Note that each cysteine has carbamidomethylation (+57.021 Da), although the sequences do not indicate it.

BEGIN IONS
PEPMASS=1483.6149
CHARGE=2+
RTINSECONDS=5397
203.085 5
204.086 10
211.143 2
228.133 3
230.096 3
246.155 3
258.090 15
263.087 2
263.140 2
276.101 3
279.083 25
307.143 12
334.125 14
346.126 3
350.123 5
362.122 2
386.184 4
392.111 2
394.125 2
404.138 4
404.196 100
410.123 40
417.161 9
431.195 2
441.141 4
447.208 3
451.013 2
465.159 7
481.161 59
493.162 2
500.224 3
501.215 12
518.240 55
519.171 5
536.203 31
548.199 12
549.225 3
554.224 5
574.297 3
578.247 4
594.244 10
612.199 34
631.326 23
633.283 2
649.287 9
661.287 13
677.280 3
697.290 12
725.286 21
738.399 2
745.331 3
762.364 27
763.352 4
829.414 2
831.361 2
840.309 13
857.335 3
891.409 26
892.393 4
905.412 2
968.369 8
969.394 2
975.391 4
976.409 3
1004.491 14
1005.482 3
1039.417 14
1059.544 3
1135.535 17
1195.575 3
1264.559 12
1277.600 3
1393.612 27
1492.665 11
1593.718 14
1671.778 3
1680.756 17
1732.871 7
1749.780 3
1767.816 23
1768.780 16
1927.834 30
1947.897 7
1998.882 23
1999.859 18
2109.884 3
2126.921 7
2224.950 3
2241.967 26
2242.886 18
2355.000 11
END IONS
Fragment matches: 307.143 is y2, 404.196 is y3, 518.240 is y4, 631.326 is y5, 762.364 is y6, 891.409 is y7, 1004.491 is y8, 1135.535 is y9, 1264.559 is y10, 1393.612 is y11, 1492.665 is y12, 1593.718 is y13, 1680.756 is y14, 1767.816 is y15, 1927.834 is y16, 1998.882 is y17, 2126.921 is y18, 2241.967 is y19, 2355.000 is y20, 279.083 is b2, 410.123 is b3, 481.161 is b4, 612.199 is b5, 725.286 is b6, 840.309 is b7, 968.369 is b8, 1039.417 is b9, 386.184 is y3-H2O, 501.215 is y4-NH3, 745.331 is y6-NH3, 1749.780 is y15-H2O, 2109.884 is y18-NH3, 2224.950 is y19-NH3, 346.126 is b3-CH4SO, 392.111 is b3-H2O, 417.161 is b4-CH4SO, 548.199 is b5-CH4SO, 661.287 is b6-CH4SO, 697.290 is a6, 203.085 is int(MA), 228.133 is int(LN), 230.096 is int(PC-CO), 258.090 is int(PC), 263.087 is int(MM), 334.125 is int(MMA), 431.195 is int(AMID), 447.208 is int(MAMI)
Ranking:
  M(+15.99)MMAMIDQACSSTVEEMLEMLNPCK, 0.50
  MM(+15.99)MAMIDQACSSTVEEMLEMLNPCK, 0.40
  MMM(+15.99)AMIDQACSSTVEEMLEMLNPCK, 0.10
Too few site-determining ions to place the modification firmly.
Organism: Psylliodes chrysocephalus; Measured neutral mass: 2965.215 Da

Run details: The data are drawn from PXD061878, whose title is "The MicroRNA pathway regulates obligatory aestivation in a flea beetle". Sample species: Psylliodes chrysocephalus. Protease for the digest: trypsin. Acquisition details: instrument Q Exactive, fragmentation HCD.